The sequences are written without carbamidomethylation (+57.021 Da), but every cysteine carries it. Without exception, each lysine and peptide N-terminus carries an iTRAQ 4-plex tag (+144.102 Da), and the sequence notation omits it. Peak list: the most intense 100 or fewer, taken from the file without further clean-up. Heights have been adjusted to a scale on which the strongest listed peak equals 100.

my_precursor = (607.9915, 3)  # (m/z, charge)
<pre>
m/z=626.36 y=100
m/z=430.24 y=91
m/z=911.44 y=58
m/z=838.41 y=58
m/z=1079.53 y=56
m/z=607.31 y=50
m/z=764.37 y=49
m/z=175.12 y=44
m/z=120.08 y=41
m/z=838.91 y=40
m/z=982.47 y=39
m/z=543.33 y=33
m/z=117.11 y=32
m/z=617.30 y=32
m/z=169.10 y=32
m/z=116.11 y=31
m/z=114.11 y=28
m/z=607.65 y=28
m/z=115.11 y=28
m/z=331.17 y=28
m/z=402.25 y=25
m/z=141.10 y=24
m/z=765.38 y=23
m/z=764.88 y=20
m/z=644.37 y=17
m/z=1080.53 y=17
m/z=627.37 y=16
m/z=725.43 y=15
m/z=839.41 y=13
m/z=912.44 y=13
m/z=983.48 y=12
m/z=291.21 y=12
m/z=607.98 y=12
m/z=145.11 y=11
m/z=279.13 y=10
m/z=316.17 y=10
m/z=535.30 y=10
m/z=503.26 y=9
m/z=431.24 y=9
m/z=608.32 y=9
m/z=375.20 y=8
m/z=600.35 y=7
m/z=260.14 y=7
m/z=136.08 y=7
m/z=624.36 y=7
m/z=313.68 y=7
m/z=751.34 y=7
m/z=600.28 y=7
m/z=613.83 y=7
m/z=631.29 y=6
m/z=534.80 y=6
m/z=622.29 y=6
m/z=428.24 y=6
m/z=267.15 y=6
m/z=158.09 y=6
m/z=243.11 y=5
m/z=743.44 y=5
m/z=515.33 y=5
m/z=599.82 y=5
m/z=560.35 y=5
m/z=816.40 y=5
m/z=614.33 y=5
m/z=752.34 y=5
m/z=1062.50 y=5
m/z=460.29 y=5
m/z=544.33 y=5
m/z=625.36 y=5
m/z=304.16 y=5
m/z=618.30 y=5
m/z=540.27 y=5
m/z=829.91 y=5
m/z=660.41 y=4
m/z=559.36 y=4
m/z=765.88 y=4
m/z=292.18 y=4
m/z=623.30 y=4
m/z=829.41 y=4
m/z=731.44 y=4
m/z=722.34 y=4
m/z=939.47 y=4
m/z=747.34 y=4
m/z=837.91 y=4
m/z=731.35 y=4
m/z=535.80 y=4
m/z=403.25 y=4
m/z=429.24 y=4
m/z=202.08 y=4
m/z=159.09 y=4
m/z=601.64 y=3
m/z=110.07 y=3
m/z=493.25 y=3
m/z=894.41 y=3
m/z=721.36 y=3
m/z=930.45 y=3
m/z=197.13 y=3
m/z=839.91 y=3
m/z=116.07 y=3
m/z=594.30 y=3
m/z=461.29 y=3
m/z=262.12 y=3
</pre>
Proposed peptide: DAVITVPAFFNQAER (confidence 99%)
Chemical formula: C80[13C]3H128N21[15N]O24
Calculated monoisotopic mass: 1820.9543 Da
Precursor error: -0.9 ppm
Share of listed intensity explained: 69%
Cleavages seen: 14 of 14
Protein's organism: Mus musculus
Measured neutral mass: 1820.953 Da
Residues whose order the peaks leave open: none
Peak assignments: [(114.11, "tag reporter"), (115.11, "tag reporter"), (116.11, "tag reporter"), (117.11, "tag reporter"), (120.08, "F immonium"), (141.10, "int(PA-CO)"), (145.11, "whole tag"), (158.09, "y1-NH3"), (169.10, "int(PA)"), (175.12, "y1"), (197.13, "int(VP)"), (243.11, "int(NQ)"), (260.14, "b1"), (262.12, "int(FN)"), (304.16, "y2"), (316.17, "int(PAF)"), (331.17, "b2"), (375.20, "y3"), (402.25, "a3"), (403.25, "a3 13C"), (430.24, "b3"), (431.24, "b3 13C"), (503.26, "y4"), (515.33, "a4"), (540.27, "y9^2"), (543.33, "b4"), (544.33, "b4 13C"), (600.28, "y5-NH3"), (617.30, "y5"), (618.30, "y5 13C"), (626.36, "b5-H2O"), (627.37, "b5-H2O 13C"), (644.37, "b5"), (725.43, "b6-H2O"), (743.44, "b6"), (747.34, "y6-NH3"), (764.37, "y6"), (765.38, "y6 13C"), (894.41, "y7-NH3"), (911.44, "y7"), (912.44, "y7 13C"), (982.47, "y8"), (983.48, "y8 13C"), (1062.50, "y9-NH3"), (1079.53, "y9"), (1080.53, "y9 13C")]

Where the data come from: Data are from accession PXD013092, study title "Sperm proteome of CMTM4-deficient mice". Organism(s): Mus musculus. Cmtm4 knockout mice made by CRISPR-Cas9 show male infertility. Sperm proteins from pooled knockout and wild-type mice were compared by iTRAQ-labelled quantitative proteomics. Conditions of this sample: material: sperm; itraq mix: Cmtm4 knockout and wild type. Enzyme: trypsin. Instrument for these spectra: Q Exactive.